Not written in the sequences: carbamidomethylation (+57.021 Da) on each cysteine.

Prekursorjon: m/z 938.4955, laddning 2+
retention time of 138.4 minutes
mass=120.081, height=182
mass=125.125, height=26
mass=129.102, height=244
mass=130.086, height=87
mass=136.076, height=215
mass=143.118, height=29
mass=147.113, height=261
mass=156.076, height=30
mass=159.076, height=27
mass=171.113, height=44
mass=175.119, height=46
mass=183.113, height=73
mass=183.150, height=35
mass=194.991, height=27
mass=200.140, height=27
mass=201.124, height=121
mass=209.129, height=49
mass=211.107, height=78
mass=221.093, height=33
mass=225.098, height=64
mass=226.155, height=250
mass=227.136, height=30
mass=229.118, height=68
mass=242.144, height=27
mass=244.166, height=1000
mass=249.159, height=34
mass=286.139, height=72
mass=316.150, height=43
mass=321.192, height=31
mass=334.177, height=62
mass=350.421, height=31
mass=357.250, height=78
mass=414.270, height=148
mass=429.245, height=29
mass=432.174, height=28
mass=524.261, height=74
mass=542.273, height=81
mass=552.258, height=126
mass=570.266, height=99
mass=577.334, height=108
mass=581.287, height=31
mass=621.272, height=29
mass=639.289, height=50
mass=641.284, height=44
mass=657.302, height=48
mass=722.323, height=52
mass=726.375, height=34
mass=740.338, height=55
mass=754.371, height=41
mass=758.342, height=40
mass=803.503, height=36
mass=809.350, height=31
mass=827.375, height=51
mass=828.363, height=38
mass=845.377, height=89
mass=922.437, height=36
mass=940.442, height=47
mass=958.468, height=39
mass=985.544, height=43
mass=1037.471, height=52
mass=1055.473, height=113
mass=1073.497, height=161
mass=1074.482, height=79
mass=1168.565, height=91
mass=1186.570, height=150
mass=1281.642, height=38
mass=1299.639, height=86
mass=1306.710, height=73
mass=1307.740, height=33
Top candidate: EVGFHSTSIDLIYGLPK
Posterior probability: 99%
Modifications: none; Chemical formula: C87H134N20O26; Calculated mass: 1874.9778 Da; Bonds covered: 14 of 16; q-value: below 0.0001; Protein: Coproporphyrinogen-III oxidase (hemN, B4EZI7); Position in protein: 200-216; Measured neutral mass: 1874.976 Da
Explained peaks:
244.166	y2
147.113	y1
226.155	y2-H2O
129.102	y1-H2O
136.076	Imm-Y
120.081	Imm-F
1073.497	b10
1186.570	b11
414.270	y4
552.258	b5-H2O
201.124	a2
1055.473	b10-H2O
577.334	y5
570.266	b5
1168.565	b11-H2O
845.377	b8
130.086	y1-NH3
542.273	a5
211.107	b2-H2O
357.250	y3
1306.710	y12
286.139	b3
229.118	b2
225.098	internal HS
334.177	internal IYG
740.338	b7-H2O
827.375	b8-H2O
639.289	b6-H2O
657.302	b6
940.442	b9-H2O
171.113	internal GL
316.150	internal SID
758.342	b7
958.468	b9
1281.642	b12-H2O
803.503	y7
221.093	internal YG
227.136	y2-NH3
143.118	internal GL-CO

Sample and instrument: The study's record names Candida albicans and Proteus mirabilis HI4320. Sample details: strain: HI4320; medium: KBM cell culture medium; treatment: none (unconditioned medium); time: 5 h. Protease for the digest: trypsin. What were the spectra measured on? Q Exactive HF.